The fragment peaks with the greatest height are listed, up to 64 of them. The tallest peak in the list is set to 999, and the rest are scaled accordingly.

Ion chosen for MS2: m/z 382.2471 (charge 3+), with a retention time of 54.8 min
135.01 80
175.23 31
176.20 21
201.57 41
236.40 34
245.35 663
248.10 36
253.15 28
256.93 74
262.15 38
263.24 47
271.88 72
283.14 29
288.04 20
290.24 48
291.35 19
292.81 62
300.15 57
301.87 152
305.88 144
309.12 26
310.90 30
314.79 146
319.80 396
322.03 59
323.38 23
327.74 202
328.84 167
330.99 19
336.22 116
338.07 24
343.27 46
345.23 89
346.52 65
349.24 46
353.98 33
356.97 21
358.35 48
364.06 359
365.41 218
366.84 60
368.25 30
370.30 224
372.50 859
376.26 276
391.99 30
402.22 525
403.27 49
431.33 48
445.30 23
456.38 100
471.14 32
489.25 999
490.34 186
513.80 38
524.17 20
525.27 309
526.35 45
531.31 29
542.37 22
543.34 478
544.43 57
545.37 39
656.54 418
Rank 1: (+229.16)-LLSISGK(+42.01)R
Match confidence: 99%
Other contenders: none
Monoisotopic mass: 1143.7178 Da | Matched intensity: 62% | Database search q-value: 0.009 | Protein: Nucleophosmin (NPM1, P06748) | Residues whose order the peaks leave open: K7-R8
Interpreted peaks: 345.23 is y2; 402.22 is y3; 489.25 is y4; 245.35 is y4^2; 301.87 is y5^2; 343.27 is b1; 456.38 is b2; 543.34 is b3; 656.54 is b4; 372.50 is b5^2; 336.22 is y6-H2O^2; 319.80 is b4-H2O^2; 376.26 is precursor-H2O^3; 403.27 is y3 isotope; 490.34 is y4 isotope; 544.43 is b3 isotope

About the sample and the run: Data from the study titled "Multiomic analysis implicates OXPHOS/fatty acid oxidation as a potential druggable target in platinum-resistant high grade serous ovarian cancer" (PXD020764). Organism: Homo sapiens. Cell lysates digested, acetyl-lysine peptides enriched with an antibody, TMT-10plex labelled with a pooled bridge channel, analysed by LC-MS/MS on an Orbitrap Fusion. Conditions of this sample: material: cells; health: high grade serous ovarian cancer; extract: acetyl-lysine peptide enrichment (acetylome); multiplexed conditions: cell line pairs (platinum-sensitive and resistant), carboplatin 8 h, 24 h or vehicle, plus bridge channel. The peptides result from digestion with trypsin. Acquisition details: instrument Orbitrap Fusion, fragmentation CID. Expect fragment mass errors of up to 0.5 m/z.